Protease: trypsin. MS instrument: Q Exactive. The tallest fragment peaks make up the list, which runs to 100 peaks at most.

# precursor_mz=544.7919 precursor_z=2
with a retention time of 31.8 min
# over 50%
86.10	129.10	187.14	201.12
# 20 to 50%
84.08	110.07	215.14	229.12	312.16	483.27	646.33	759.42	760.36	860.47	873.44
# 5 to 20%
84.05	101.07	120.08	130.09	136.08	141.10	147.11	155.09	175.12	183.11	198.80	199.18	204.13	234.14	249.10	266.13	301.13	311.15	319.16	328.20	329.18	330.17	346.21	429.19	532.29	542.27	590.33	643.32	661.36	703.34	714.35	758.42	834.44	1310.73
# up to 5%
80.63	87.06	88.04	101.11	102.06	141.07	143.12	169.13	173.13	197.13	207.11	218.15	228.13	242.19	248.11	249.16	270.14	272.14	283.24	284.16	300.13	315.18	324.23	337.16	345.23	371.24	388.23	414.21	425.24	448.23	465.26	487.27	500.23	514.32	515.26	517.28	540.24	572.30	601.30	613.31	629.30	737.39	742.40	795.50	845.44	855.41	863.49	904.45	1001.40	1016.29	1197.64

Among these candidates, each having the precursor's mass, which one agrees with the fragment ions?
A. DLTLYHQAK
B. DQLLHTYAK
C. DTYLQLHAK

Answer: A
Count the b and y ions that match: 9 for A, 3 for B and 3 for C.

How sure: 99%
Matched peaks: 84.05 [imm(Q-NH3)]; 84.08 [imm(K-NH3)]; 86.10 [imm(L/I)]; 88.04 [a1]; 101.07 [imm(Q)]; 101.11 [imm(K)]; 110.07 [imm(H)]; 129.10 [y1-H2O]; 130.09 [y1-NH3]; 136.08 [imm(Y)]; 147.11 [y1]; 201.12 [a2]; 218.15 [y2]; 229.12 [b2]; 266.13 [internal HQ]; 301.13 [internal YH]; 312.16 [b3-H2O]; 328.20 [y3-H2O]; 329.18 [y3-NH3]; 330.17 [b3]; 337.16 [internal HQA]; 346.21 [y3]; 414.21 [internal LYH]; 425.24 [b4-H2O]; 429.19 [internal YHQ]; 465.26 [y4-H2O]; 483.27 [y4]; 500.23 [internal YHQA]; 515.26 [internal TLYH]; 542.27 [internal LYHQ]; 629.30 [y5-NH3]; 646.33 [y5]; 742.40 [y6-NH3]; 759.42 [y6]; 860.47 [y7]
Probably mixed in: TIIGGEEVNR (2+, m/z 544.29): 175.12 [y1]; 215.14 [b2]; 388.23 [y3]; 517.28 [y4]; 703.34 [y6]; 760.36 [y7]; 873.44 [y8]